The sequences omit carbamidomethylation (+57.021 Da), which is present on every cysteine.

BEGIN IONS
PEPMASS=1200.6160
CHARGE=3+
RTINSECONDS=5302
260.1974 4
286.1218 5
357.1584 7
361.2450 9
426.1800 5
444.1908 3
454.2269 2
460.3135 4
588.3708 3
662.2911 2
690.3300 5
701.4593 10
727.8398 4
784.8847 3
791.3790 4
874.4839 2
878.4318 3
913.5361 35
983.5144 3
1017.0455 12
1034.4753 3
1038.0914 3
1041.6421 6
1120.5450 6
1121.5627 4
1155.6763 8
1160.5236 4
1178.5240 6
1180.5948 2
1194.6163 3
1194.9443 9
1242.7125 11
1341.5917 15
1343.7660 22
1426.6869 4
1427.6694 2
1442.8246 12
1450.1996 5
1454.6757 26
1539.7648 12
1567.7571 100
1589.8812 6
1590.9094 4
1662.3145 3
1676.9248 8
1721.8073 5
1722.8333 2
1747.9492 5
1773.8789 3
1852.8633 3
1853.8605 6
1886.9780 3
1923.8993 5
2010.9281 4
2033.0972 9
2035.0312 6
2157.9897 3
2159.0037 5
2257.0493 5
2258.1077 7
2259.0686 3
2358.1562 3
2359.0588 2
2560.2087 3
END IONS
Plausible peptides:
1. (pyro)-QYLSNMGTRGSYLLPGMASFVTSNKPDLQVTIK: 0.99
Modified residues: cyclisation to pyroglutamate on the N-terminus; Chemical formula: C160H255N41O49S2; Monoisotopic mass: 3598.8164 Da; Backbone bonds with an ion: 20 of 32; Neutral mass: 3598.826 Da; Order not shown by the fragments: Q1-R9, G10-S11, P15-G16, P26-D27, I32-K33
Matched peaks: 260.20: y2 | 286.12: int PGM | 357.16: int PGMA | 361.25: y3 | 444.19: int PGMAS | 454.23: int PDLQ | 460.31: y4 | 588.37: y5 | 662.29: b12-H2O 2+ | 701.46: y6 | 727.84: b13 2+ | 874.48: y16 2+ | 913.54: y8 | 1017.05: y19 2+ | 1034.48: b9 | 1041.64: y9 | 1120.55: b21-NH3 2+ | 1155.68: y10 | 1160.52: b11-H2O | 1178.52: b11 | 1194.62: precursor-H2O 3+ | 1194.94: precursor-NH3 3+ | 1242.71: y11 | 1341.59: b12 | 1343.77: y12 | 1426.69: a13 | 1442.82: y13 | 1450.20: b27 2+ | 1454.68: b13 | 1539.76: a14 | 1567.76: b14 | 1589.88: y14 | 1662.31: b31-NH3 2+ | 1676.92: y15 | 1721.81: b16 | 1747.95: y16 | 1852.86: b17 | 1853.86: b17 isotope | 1923.90: b18 | 2010.93: b19 | 2033.10: y19 | 2157.99: b20 | 2159.00: b20 isotope | 2257.05: b21 | 2358.16: b22

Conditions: The sample was sourced from Homo sapiens. Peptides were generated by digestion with trypsin. Fragmentation = HCD.